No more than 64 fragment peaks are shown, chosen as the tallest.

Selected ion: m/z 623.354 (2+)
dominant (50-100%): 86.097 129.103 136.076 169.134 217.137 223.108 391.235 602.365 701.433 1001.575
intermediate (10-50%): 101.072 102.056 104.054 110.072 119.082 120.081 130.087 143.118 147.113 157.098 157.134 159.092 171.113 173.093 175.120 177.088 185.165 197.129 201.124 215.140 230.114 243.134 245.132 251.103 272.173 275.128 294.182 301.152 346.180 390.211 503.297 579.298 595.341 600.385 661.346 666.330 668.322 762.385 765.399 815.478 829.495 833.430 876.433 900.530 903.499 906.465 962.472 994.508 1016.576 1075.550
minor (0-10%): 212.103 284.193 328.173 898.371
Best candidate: IMTAQVVLSQR [99%]
Monoisotopic mass: 1244.6911 Da
Matched intensity: 35%
Backbone bonds with an ion: 8 of 10
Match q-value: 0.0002
Measured neutral mass: 1244.693 Da
Fragment annotation:
175.120	y1
390.211	y3
503.297	y4
602.365	y5
701.433	y6
829.495	y7
900.530	y8
1001.575	y9
245.132	b2
346.180	b3
328.173	b3-H2O
217.137	a2
301.152	internal-TAQ
86.097	immonium L/I
101.072	immonium Q
104.054	immonium M

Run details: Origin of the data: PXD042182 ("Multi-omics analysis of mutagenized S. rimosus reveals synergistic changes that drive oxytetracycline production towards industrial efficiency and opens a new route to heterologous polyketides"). Species: Streptomyces rimosus subsp. rimosus. Sample details: material: cells. The proteins underwent trypsin digestion. The instrument used was Q Exactive HF. Charge deconvolution was applied to those fragments whose charge was readable.